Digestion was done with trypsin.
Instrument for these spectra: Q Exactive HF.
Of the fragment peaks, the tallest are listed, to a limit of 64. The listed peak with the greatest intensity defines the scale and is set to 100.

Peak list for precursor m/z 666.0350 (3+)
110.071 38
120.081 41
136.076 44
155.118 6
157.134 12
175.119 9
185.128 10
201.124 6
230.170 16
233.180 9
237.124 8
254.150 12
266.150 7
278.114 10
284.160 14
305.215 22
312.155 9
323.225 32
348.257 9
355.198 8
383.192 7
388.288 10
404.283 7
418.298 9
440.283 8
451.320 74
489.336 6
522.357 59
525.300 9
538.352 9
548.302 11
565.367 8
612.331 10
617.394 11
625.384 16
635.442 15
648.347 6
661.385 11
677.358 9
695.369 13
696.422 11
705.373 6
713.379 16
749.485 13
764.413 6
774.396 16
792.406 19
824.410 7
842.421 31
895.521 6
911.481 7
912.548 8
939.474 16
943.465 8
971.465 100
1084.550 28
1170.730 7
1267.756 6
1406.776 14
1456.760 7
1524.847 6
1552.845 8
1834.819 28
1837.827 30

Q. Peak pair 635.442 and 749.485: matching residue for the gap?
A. Here the gap is 114.043, a match for asparagine (N) with its residue mass of 114.043.

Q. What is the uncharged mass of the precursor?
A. The neutral mass is 1995.083 Da, from (m/z − 1.00728) × 3.

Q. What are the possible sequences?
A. {"[TMTpro]-GYSTEEIYNLAK[TMTpro]": "near certain"}

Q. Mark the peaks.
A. immonium Y = 136.076, LA-CO internal = 157.134, LA internal = 185.128, YN internal = 278.114, whole tag = 305.215, y1+ = 451.320, y2+ = 522.357, b2+ = 525.300, b3+ = 612.331, y3+ = 635.442, b4-H2O+ = 695.369, b4+ = 713.379, y4+ = 749.485, b5-H2O+ = 824.410, b5+ = 842.421, y5-NH3+ = 895.521, y5+ = 912.548, a6+ = 943.465, b6+ = 971.465, b7+ = 1084.550

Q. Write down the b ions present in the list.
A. b2, b3, b4, b5, b6 and b7.

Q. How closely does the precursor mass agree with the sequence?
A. The m/z should be 666.0343 in theory, so the error is +1.1 ppm.

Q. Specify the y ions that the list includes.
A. y1, y2, y3, y4 and y5.